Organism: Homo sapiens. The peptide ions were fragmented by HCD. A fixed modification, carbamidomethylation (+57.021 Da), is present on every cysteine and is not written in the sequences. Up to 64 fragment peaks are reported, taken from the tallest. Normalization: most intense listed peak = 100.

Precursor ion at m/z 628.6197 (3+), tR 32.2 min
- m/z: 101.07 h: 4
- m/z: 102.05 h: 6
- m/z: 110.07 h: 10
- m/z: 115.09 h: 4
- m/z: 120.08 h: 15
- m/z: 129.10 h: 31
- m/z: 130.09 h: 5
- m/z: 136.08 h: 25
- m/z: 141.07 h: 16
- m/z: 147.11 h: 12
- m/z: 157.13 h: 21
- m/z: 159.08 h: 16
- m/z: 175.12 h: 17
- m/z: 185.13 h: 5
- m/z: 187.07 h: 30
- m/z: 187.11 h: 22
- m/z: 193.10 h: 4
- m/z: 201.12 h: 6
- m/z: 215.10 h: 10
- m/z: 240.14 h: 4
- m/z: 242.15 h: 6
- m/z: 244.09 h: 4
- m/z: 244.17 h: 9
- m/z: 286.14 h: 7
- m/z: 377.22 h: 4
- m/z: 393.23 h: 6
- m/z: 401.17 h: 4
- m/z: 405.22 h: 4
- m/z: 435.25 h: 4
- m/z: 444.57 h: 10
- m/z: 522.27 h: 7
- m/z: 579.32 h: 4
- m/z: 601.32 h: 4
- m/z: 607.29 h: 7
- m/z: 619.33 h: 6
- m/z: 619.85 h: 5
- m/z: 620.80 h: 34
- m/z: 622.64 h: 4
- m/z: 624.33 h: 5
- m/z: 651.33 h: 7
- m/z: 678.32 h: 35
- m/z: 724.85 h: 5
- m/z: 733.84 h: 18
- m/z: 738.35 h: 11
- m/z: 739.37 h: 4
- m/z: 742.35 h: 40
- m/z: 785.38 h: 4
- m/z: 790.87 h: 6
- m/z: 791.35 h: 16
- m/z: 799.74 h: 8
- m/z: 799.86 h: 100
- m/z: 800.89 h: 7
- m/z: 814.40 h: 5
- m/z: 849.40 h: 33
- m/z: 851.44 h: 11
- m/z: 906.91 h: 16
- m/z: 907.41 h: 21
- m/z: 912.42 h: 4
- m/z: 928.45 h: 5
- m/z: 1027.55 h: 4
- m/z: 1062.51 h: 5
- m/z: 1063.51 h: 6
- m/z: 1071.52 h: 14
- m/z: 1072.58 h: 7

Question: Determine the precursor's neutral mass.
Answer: 1882.837 Da, from (m/z − 1.00728) × 3.

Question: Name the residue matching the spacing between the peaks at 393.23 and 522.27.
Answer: Taking the difference yields 129.04, in agreement with glutamate (E), residue mass 129.04.

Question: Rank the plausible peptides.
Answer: ADVDQDGRVNYEEFAR (firm, 99%)

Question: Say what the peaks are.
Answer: 175.12 = y1, 393.23 = y3, 522.27 = y4, 620.80 = y10++, 678.32 = y11++, 742.35 = y12++, 799.86 = y13++, 849.40 = y14++, 906.91 = y15++, 187.07 = b2, 286.14 = b3, 401.17 = b4, 733.84 = y12-NH3++, 791.35 = y13-NH3++, 159.08 = a2, 187.11 = internal DV-CO, 215.10 = internal DV, 244.09 = internal DQ, 101.07 = Imm-Q, 102.05 = Imm-E, 120.08 = Imm-F, 136.08 = Imm-Y, 907.41 = y15++ isotope

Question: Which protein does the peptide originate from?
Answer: Calmodulin-like protein 5 (CALML5, Q9NZT1), residues 126 to 141.